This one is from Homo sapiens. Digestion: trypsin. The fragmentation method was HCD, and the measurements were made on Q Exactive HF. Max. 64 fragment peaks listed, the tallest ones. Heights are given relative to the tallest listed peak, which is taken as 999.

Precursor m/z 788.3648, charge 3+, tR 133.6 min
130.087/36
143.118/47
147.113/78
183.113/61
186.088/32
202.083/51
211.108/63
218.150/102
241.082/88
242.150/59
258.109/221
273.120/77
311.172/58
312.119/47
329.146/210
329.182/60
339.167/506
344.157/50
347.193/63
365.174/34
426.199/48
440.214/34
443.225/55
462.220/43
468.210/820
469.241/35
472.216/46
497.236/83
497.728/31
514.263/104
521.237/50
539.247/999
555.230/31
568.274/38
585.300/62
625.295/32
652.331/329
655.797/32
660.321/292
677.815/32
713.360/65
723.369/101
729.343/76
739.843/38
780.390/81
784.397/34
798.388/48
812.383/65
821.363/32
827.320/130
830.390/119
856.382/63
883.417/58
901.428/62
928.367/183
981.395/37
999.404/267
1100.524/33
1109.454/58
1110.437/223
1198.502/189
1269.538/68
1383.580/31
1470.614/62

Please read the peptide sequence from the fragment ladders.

The precursor is at m/z 788.3648, its charge is 3+, and its neutral mass is 2362.073 Da.

y fragments, read from the C-terminus, starting with one water and one proton (19.018):
y1 147.113: +128.095 = K
y2 218.150: +71.037 = A
y3 347.193: +129.043 = E
y4 462.220: +115.027 = D
y6 660.321: +198.101 = a gap consistent with P + T
y7 827.320: +166.999 = S(+79.97)
y8 928.367: +101.047 = T
y9 999.404: +71.037 = A
y11 1198.502: +199.098 = a gap consistent with A + Q
y12 1269.538: +71.036 = A
y13 1383.580: +114.042 = N
y14 1470.614: +87.034 = S
Delta (MH+ - last y): 892.47 = unidentified residues

The b series is read from the N-terminus and starts from a proton (1.007):
b(n) 211.108: +210.101 = unidentified residues
b(n) 339.167: +128.059 = Q
b(n) 468.210: +129.043 = E
b(n) 539.247: +71.037 = A
b(n) 652.331: +113.084 = L/I
b(n) 723.369: +71.038 = A
b(n) 780.390: +57.021 = G

The complement of y 1470.614 lies 113.08 from b 780.390: L/I

These singly charged ions give only part of the sequence: {210.101}QEALAGLSNA{199.098}ATS[+79.9663]{198.101}DEAK. Each L may be isoleucine.

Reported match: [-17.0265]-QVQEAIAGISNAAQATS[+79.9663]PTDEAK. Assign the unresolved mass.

The gap of 210.101 is [-17.0265]-QV, calculated 210.100.
The gap of 199.098 is AQ, calculated 199.096.
The gap of 198.101 is PT, calculated 198.100.
The peptide's calculated mass is 2362.069 Da.

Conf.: 99%
Peak assignments: 147.113 -> y1; 218.150 -> y2; 347.193 -> y3; 462.220 -> y4; 660.321 -> y6; 827.320 -> y7; 928.367 -> y8; 999.404 -> y9; 1198.502 -> y11; 1269.538 -> y12; 1383.580 -> y13; 1470.614 -> y14; 856.382 -> y17++; 211.108 -> b2; 339.167 -> b3; 468.210 -> b4; 539.247 -> b5; 652.331 -> b6; 723.369 -> b7; 780.390 -> b8; 130.087 -> y1-NH3; 329.182 -> y3-H2O; 729.343 -> y7-H3PO4; 365.174 -> y7-H3PO4++; 830.390 -> y8-H3PO4; 901.428 -> y9-H3PO4; 981.395 -> y9-H2O; 1109.454 -> y10-H2O; 1110.437 -> y10-NH3; 555.230 -> y10-H2O++; 1100.524 -> y11-H3PO4; 521.237 -> b5-H2O; 183.113 -> a2; 311.172 -> a3; 440.214 -> a4; 186.088 -> NA internal; 202.083 -> SN internal; 242.150 -> IAG internal; 258.109 -> QE internal; 273.120 -> SNA internal; 329.146 -> QEA internal; 344.157 -> SNAA internal